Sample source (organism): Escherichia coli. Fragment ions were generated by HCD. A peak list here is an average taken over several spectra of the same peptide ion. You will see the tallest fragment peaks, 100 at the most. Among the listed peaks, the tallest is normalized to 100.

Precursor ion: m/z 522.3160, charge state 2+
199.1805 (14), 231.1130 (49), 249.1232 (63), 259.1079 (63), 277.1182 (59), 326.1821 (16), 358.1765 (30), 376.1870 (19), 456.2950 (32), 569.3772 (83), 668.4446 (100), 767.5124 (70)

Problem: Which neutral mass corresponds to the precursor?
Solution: Take the m/z, subtract 1.00728, multiply what remains by 2, and you get 1042.617 Da.

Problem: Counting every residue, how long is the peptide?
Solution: 9 amino acid residues.

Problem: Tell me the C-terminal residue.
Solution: Arginine (R).

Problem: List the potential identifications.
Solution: (ac)-SFVVIIPAR (0.99)

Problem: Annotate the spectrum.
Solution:
249.1232  a2
259.1079  b2-H2O
277.1182  b2
326.1821  y3-NH3
358.1765  b3-H2O
376.1870  b3
456.2950  y4
569.3772  y5
668.4446  y6
767.5124  y7

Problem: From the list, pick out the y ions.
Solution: y4, y5, y6 and y7.

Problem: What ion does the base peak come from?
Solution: That's y6 at m/z 668.4446, in other words the last 6 residues (VIIPAR), charge 1+.

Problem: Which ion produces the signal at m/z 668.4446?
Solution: m/z 668.4446 is labelled y6, which refers to the last 6 residues (VIIPAR), charge 1+.